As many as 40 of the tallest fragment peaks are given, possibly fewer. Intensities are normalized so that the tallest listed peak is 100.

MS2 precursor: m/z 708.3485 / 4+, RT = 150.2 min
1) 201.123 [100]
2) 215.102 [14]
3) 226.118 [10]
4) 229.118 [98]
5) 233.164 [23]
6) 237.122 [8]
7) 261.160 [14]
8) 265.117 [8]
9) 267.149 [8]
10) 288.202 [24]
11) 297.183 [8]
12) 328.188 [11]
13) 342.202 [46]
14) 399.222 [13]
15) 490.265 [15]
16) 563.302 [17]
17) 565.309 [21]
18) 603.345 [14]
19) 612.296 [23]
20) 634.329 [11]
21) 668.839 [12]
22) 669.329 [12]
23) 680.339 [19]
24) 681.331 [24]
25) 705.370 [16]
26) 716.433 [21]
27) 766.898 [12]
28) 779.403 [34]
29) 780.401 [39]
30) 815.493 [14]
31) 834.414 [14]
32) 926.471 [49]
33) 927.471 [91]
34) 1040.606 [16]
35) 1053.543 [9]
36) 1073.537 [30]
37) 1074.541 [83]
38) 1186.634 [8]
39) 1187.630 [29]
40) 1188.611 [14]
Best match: TYLTEAHHGAAALLTEWMEAAGMTVR (90%)
Chemical formula: C124H192N34O38S2
Bonds covered: 7 of 25
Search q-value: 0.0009
From protein: N-carbamoyl-L-amino-acid amidohydrolase (Rmet_3443, Q1LHR1)
Precursor neutral mass: 2829.365 Da
Labelled peaks:
m/z 237.122: a2
m/z 265.117: b2
m/z 563.302: y5
m/z 612.296: b12^2
m/z 634.329: y6
m/z 668.839: b13^2
m/z 705.370: y7
m/z 766.898: b15-H2O^2
m/z 834.414: y8
Probably co-isolated: DVLAALEEDEPQVLISDIR (3+), giving b2 215.102, y2 288.202, b3 328.188, b4 399.222, y4 490.265, y5 603.345, y6 716.433, y7 815.493, y9 1040.606

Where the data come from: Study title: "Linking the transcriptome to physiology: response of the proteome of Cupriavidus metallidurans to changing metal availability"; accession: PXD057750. The sample analysed here came from Cupriavidus metallidurans CH34. The protein sample was treated with trypsin for digestion. Spectra were acquired by HCD fragmentation; the instrument was Orbitrap Exploris 480.